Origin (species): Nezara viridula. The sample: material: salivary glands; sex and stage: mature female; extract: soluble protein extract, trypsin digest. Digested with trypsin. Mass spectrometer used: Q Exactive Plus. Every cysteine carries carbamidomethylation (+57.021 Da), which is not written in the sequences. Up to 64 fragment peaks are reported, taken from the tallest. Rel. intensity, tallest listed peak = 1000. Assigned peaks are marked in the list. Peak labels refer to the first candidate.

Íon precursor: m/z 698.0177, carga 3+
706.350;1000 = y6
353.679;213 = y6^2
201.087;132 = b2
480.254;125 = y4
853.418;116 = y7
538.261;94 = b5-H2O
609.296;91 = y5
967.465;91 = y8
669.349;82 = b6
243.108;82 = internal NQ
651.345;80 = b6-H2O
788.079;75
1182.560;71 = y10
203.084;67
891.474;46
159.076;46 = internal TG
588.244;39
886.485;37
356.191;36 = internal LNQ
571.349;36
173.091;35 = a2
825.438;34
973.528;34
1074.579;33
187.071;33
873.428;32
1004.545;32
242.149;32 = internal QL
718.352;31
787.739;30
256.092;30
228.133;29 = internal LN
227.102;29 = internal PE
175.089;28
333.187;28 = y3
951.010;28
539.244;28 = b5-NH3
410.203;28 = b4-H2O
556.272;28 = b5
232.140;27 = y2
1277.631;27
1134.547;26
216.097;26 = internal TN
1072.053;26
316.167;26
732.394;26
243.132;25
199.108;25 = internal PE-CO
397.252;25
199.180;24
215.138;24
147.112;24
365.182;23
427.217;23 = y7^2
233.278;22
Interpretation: EALNQLLQTNNFPEFTGR
How sure: near certain
Modified residues: none; Theoretical neutral mass: 2091.0385 Da; Mass error: -3.5 ppm; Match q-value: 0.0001; Protein: Glutamate synthase [NADH] (NEZAVI_LOCUS211, A0A9P0E2J6); Precursor neutral mass: 2091.031 Da; Order not shown by the fragments: E1-A2, L3-Q5, L7-Q8, T9-N10, G17-R18